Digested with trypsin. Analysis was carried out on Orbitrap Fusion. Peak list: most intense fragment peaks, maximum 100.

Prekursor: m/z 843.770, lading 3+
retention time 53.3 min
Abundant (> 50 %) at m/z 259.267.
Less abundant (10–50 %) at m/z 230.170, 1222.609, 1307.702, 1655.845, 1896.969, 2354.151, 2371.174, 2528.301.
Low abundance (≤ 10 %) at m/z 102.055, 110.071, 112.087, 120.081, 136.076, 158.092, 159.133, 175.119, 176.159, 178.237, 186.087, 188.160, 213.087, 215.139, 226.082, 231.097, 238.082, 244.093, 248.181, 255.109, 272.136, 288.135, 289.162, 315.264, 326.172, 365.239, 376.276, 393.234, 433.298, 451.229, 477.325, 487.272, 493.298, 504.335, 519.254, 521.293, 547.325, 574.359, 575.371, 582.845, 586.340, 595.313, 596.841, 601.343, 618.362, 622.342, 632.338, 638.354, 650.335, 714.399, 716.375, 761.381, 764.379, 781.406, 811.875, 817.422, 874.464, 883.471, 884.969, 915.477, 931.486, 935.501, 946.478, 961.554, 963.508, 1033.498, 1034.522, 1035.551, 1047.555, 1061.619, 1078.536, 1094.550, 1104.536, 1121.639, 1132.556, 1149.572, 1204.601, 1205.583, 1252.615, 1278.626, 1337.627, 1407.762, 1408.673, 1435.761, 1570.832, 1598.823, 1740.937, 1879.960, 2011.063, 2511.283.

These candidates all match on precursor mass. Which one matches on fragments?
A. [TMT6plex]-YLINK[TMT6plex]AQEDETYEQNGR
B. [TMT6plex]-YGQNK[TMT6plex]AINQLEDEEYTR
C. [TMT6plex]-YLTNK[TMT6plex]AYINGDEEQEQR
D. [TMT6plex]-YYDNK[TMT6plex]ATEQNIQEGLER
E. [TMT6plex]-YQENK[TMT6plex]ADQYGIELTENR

Answer: E

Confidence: confident
Peak labels: 102.055 Imm-E; 112.087 Imm-R-NH3; 136.076 Imm-Y; 158.092 y1-NH3; 175.119 y1; 230.170 tag ion; 272.136 y2-NH3; 289.162 y2; 365.239 a1; 393.234 b1; 493.298 a2; 519.254 y4; 521.293 b2; 596.841 b6 2+; 622.342 a3; 632.338 y5; 650.335 b3; 761.381 y6; 764.379 b4; 874.464 y7; 883.471 y13 2+; 884.969 b11 2+; 931.486 y8; 1047.555 b14-H2O 2+; 1094.550 y9; 1121.639 b5; 1204.601 y10-H2O; 1205.583 y10-NH3; 1222.609 y10; 1307.702 b7; 1337.627 y11; 1407.762 a8; 1408.673 y12; 1435.761 b8; 1570.832 a9; 1598.823 b9; 1655.845 b10; 1879.960 y14; 2011.063 b13